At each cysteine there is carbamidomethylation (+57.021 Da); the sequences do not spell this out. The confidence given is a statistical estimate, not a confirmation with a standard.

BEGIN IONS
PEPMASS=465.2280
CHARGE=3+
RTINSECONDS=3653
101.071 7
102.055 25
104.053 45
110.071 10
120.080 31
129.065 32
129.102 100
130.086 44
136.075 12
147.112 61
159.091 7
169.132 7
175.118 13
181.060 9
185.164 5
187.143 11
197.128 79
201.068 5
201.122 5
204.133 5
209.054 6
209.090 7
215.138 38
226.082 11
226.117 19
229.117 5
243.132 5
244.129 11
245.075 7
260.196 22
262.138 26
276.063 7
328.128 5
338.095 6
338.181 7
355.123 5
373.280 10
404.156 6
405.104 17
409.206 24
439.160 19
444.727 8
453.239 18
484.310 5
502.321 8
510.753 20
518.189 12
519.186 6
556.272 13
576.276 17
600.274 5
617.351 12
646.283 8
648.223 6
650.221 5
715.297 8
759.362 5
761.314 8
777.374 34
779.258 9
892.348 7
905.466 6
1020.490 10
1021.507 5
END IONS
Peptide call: EIMDKCDEIIK
Assignment confidence: 0.99
Competing matches: none close
Elemental formula: C58H100N14O21S2; Monoisotopic mass: 1392.6629 Da; Explained intensity: 58%
Annotated peaks:
102.055  a1+
104.053  immonium M
129.102  y1-H2O+
130.086  y1-NH3+
147.112  y1+
187.143  y3++
215.138  a2+
243.132  b2+
244.129  internal DK
245.075  internal DE
260.196  y2+
276.063  internal CD
373.280  y3+
404.156  internal DKC
405.104  internal CDE
444.727  y7-NH3++
453.239  y7++
484.310  y4-H2O+
502.321  y4+
510.753  y8++
518.189  internal CDEI
519.186  internal DKCD
576.276  y9++
600.274  b5-NH3+
617.351  y5+
759.362  y6-H2O+
777.374  y6+
892.348  b7+
905.466  y7+
1020.490  y8+

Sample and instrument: Material from Mytilus edulis was analysed. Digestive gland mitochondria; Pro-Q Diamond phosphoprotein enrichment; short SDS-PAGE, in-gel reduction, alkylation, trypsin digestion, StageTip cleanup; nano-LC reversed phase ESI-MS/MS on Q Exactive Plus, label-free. Experimental condition: material: digestive gland mitochondria; extract: phosphoprotein enrichment; treatment: normoxic control. The protein sample was treated with trypsin for digestion.